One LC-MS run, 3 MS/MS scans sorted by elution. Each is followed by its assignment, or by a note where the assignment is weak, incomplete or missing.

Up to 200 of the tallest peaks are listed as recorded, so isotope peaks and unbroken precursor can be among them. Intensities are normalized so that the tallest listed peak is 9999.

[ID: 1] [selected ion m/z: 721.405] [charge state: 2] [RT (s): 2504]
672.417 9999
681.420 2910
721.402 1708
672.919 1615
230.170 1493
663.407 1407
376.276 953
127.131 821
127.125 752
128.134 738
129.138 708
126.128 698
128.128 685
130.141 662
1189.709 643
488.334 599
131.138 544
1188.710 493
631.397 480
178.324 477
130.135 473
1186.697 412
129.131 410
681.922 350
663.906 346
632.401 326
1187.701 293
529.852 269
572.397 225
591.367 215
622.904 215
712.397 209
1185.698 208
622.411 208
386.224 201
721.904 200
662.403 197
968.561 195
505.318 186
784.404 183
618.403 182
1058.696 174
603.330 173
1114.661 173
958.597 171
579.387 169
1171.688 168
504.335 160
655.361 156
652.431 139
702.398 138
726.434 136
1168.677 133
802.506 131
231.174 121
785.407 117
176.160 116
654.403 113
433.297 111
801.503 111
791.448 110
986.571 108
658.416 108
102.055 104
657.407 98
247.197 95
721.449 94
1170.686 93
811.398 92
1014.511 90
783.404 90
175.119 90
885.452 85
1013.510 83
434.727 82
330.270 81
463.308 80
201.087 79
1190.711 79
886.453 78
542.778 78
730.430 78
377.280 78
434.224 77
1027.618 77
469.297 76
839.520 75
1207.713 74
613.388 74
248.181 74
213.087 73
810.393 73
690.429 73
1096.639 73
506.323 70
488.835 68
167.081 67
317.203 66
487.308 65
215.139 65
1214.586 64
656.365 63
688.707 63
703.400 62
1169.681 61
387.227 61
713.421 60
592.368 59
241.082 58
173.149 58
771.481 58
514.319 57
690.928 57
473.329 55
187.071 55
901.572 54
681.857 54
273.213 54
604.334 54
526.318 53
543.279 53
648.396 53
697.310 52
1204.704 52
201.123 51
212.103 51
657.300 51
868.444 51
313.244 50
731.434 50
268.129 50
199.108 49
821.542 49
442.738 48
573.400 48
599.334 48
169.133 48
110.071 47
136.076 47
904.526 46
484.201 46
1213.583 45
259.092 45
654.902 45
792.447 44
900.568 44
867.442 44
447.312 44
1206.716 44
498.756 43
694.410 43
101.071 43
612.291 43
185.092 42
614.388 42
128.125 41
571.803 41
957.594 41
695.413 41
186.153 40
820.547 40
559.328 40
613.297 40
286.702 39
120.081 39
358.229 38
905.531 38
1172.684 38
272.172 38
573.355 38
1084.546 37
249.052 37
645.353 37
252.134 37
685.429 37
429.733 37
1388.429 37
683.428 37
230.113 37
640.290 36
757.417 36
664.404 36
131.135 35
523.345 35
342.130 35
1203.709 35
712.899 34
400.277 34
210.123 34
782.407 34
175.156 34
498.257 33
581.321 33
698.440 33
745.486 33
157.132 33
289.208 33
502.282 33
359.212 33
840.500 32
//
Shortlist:
1. (tmt)-S(ph)SGVGLPTGK(tmt) via the M+1 peak 0.45
2. (tmt)-SS(ph)GVGLPTGK(tmt) via the M+1 peak 0.25
The fragments leave the site open.
Observed mass: 1440.795 Da (M+1 peak)
Annotated peaks, taking the likeliest candidate: 126.128 tag reporter, 127.125 tag reporter, 127.131 tag reporter, 128.125 tag reporter, 128.128 tag reporter, 128.134 tag reporter, 129.131 tag reporter, 129.138 tag reporter, 130.135 tag reporter, 130.141 tag reporter, 131.135 tag reporter, 131.138 tag reporter, 230.170 tag ion, 231.174 tag ion isotope, 376.276 y1, 377.280 y1 isotope, 386.224 b2-H3PO4, 387.227 b2-H3PO4 isotope, 433.297 y2, 484.201 b2, 599.334 b5-H3PO4, 612.291 a4, 613.297 a4 isotope, 613.388 y4-H2O, 614.388 y4-H2O isotope, 631.397 y4, 632.401 y4 isotope, 640.290 b4, 697.310 b5, 712.397 parent-NH3²⁺, 712.899 parent-NH3²⁺ isotope, 801.503 y6, 802.506 y6 isotope, 810.393 b6, 811.398 b6 isotope, 900.568 y7, 901.572 y7 isotope, 957.594 y8, 958.597 y8 isotope, 1027.618 y9-NH3

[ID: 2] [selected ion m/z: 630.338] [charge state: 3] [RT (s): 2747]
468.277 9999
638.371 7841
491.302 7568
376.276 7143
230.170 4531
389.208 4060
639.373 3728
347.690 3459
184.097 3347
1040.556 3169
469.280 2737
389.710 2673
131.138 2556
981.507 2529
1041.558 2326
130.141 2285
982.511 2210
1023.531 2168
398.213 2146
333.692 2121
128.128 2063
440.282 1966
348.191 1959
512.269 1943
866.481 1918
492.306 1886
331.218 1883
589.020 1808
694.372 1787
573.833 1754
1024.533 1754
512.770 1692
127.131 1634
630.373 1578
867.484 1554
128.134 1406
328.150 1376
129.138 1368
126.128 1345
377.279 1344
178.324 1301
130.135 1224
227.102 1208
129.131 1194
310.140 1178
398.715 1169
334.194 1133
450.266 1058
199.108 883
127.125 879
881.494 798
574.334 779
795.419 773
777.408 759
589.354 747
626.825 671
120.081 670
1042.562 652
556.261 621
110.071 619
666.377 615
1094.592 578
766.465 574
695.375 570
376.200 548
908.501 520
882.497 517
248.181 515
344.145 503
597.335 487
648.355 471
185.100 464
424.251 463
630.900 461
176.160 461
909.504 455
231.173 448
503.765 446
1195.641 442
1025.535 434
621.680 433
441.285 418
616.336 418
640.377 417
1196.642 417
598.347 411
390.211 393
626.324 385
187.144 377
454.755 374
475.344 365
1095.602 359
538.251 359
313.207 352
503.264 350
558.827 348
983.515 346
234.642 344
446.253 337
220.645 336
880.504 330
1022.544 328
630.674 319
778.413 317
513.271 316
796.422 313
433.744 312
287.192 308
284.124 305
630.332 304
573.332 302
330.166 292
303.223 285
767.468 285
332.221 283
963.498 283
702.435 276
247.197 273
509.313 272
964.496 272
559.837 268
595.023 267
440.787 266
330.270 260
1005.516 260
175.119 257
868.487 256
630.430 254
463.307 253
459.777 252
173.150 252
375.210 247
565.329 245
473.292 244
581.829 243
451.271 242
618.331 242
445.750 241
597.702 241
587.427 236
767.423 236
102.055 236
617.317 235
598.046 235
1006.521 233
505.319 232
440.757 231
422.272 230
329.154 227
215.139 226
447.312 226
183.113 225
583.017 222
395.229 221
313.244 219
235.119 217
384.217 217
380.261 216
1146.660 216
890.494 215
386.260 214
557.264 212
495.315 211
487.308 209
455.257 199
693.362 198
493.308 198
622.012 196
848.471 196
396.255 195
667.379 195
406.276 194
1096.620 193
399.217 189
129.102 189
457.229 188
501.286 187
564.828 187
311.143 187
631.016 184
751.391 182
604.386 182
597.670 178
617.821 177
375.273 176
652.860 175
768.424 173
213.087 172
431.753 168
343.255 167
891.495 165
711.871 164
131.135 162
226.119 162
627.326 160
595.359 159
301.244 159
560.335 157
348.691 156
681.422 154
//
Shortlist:
1. (tmt)-THPETLDK(succ)FDK(tmt) 0.90
Monoisotopic mass: 1887.9984 Da
Observed mass: 1887.992 Da
Order not fixed by the main ion series: none
Annotated peaks: 102.055 immonium E, 110.071 immonium H, 120.081 immonium F, 126.128 tag reporter, 127.125 tag reporter, 127.131 tag reporter, 128.128 tag reporter, 128.134 tag reporter, 129.131 tag reporter, 129.138 tag reporter, 130.135 tag reporter, 130.141 tag reporter, 131.135 tag reporter, 131.138 tag reporter, 187.144 int(TL-CO), 199.108 int(PE-CO), 215.139 int(TL), 227.102 int(PE), 230.170 tag ion, 231.173 tag ion isotope, 234.642 b2²⁺, 235.119 int(HP), 303.223 a1, 310.140 int(PET-H2O), 311.143 int(PET-H2O) isotope, 328.150 int(PET), 329.154 int(PET) isotope, 330.166 int(TLD), 331.218 b1, 332.221 b1 isotope, 344.145 int(DK(succ)), 347.690 b4²⁺, 348.191 b4²⁺ isotope, 348.691 b4²⁺ 2nd isotope, 376.276 y1, 377.279 y1 isotope, 389.208 b5-H2O²⁺, 389.710 b5-H2O²⁺ isotope, 390.211 b5-H2O²⁺ 2nd isotope, 398.213 b5²⁺, 398.715 b5²⁺ isotope, 399.217 b5²⁺ 2nd isotope, 433.744 y4²⁺, 440.282 a2, 441.285 a2 isotope, 445.750 b6-H2O²⁺, 450.266 b2-H2O, 451.271 b2-H2O isotope, 454.755 b6²⁺, 455.257 b6²⁺ isotope, 457.229 int(LDK(succ)), 468.277 b2, 469.280 b2 isotope, 473.292 y2-H2O, 491.302 y2, 492.306 y2 isotope, 493.308 y2 2nd isotope, 503.264 b7-H2O²⁺, 512.269 b7²⁺, 512.770 b7²⁺ isotope, 513.271 b7²⁺ 2nd isotope, 556.261 int(PETLD), 557.264 int(PETLD) isotope, 565.329 b3, 617.317 b8-H2O²⁺, 617.821 b8-H2O²⁺ isotope, 626.324 b8²⁺, 638.371 y3, 639.373 y3 isotope, 640.377 y3 2nd isotope, 666.377 a4, 667.379 a4 isotope, 694.372 b4, 695.375 b4 isotope, 767.423 a5, 768.424 a5 isotope, 777.408 b5-H2O, 778.413 b5-H2O isotope, 795.419 b5, 796.422 b5 isotope, 848.471 y4-H2O, 866.481 y4, 867.484 y4 isotope, 868.487 y4 2nd isotope, 880.504 a6, 890.494 b6-H2O, 891.495 b6-H2O isotope, 908.501 b6, 909.504 b6 isotope, 963.498 y5-H2O, 964.496 y5-H2O isotope, 981.507 y5, 982.511 y5 isotope, 983.515 y5 2nd isotope, 1005.516 b7-H2O, 1006.521 b7-H2O isotope, 1023.531 b7, 1024.533 b7 isotope, 1025.535 b7 2nd isotope, 1094.592 y6, 1095.602 y6 isotope, 1195.641 y7, 1196.642 y7 isotope

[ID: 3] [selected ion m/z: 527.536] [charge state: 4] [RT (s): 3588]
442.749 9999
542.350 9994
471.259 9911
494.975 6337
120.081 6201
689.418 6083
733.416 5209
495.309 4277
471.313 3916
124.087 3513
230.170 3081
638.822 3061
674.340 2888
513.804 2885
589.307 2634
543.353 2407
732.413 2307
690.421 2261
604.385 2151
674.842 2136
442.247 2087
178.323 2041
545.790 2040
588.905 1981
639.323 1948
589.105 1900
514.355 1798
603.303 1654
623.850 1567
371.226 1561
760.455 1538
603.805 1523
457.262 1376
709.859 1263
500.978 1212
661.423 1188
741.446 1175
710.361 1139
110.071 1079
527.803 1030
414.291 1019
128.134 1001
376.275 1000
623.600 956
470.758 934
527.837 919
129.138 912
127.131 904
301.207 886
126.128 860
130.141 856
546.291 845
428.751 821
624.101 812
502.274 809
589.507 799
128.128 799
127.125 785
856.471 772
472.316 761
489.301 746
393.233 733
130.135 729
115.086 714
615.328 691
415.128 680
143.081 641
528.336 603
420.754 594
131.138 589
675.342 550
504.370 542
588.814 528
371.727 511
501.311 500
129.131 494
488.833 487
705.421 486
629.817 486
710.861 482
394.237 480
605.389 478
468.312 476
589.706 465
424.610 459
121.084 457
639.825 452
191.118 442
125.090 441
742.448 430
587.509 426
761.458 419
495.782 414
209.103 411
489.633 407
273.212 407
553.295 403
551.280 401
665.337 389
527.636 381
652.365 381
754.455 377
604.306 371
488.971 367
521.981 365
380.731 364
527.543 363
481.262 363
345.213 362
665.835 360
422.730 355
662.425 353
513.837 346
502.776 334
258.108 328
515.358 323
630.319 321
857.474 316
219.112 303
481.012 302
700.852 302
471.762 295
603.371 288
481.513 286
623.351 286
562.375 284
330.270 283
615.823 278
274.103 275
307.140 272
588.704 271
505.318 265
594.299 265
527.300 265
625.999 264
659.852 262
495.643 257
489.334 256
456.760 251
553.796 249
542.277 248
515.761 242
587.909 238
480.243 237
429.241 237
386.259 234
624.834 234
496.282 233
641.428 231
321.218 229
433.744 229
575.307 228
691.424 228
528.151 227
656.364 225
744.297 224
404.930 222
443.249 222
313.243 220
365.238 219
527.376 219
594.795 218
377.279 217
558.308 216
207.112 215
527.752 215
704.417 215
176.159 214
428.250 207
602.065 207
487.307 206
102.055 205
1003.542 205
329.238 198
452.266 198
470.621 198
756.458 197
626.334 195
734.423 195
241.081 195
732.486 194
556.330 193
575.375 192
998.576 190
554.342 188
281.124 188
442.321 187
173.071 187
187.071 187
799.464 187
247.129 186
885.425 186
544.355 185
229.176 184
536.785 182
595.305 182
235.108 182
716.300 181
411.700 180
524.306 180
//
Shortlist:
1. (tmt)-AIGAFAAADSFDHK(succ)K(tmt) 0.90
Monoisotopic mass: 2106.1151 Da
Observed mass: 2106.115 Da
Order not fixed by the main ion series: none
Annotated peaks: 110.071 immonium H, 120.081 immonium F, 121.084 immonium F isotope, 126.128 tag reporter, 127.125 tag reporter, 127.131 tag reporter, 128.128 tag reporter, 128.134 tag reporter, 129.131 tag reporter, 129.138 tag reporter, 130.135 tag reporter, 130.141 tag reporter, 131.138 tag reporter, 230.170 tag ion, 258.108 int(AAD), 273.212 a1, 274.103 int(ADS), 301.207 b1, 371.226 y3²⁺, 371.727 y3²⁺ isotope, 376.275 y1, 377.279 y1 isotope, 414.291 b2, 471.313 b3, 472.316 b3 isotope, 502.274 y5²⁺, 502.776 y5²⁺ isotope, 514.355 a4, 515.358 a4 isotope, 536.785 y6-H2O²⁺, 542.350 b4, 543.353 b4 isotope, 544.355 b4 2nd isotope, 545.790 y6²⁺, 546.291 y6²⁺ isotope, 594.299 y7-H2O²⁺, 594.795 y7-H2O²⁺ isotope, 603.303 y7²⁺, 603.805 y7²⁺ isotope, 604.306 y7²⁺ 2nd isotope, 604.385 y2, 605.389 y2 isotope, 629.817 y8-H2O²⁺, 630.319 y8-H2O²⁺ isotope, 638.822 y8²⁺, 639.323 y8²⁺ isotope, 639.825 y8²⁺ 2nd isotope, 661.423 a5, 662.425 a5 isotope, 665.337 y9-H2O²⁺, 665.835 y9-H2O²⁺ isotope, 674.340 y9²⁺, 674.842 y9²⁺ isotope, 675.342 y9²⁺ 2nd isotope, 689.418 b5, 690.421 b5 isotope, 691.424 b5 2nd isotope, 700.852 y10-H2O²⁺, 709.859 y10²⁺, 710.361 y10²⁺ isotope, 710.861 y10²⁺ 2nd isotope, 741.446 y3, 742.448 y3 isotope, 760.455 b6, 761.458 b6 isotope, 856.471 y4, 857.474 y4 isotope, 1003.542 y5

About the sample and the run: Material from Mus musculus was analysed. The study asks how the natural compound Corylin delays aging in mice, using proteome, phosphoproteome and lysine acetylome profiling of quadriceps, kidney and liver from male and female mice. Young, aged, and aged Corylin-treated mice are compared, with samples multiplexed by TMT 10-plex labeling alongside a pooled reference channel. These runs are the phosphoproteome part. Conditions of this sample: strain: C57BL/6J; material: quadriceps muscle; extract: TiO2 phosphopeptide enrichment (acetyl-lysine flow-through); sex: male; mixed groups: young, aged, aged + Corylin, pooled reference. Protein digestion was performed with trypsin. Mass spectrometer: Orbitrap Fusion Lumos.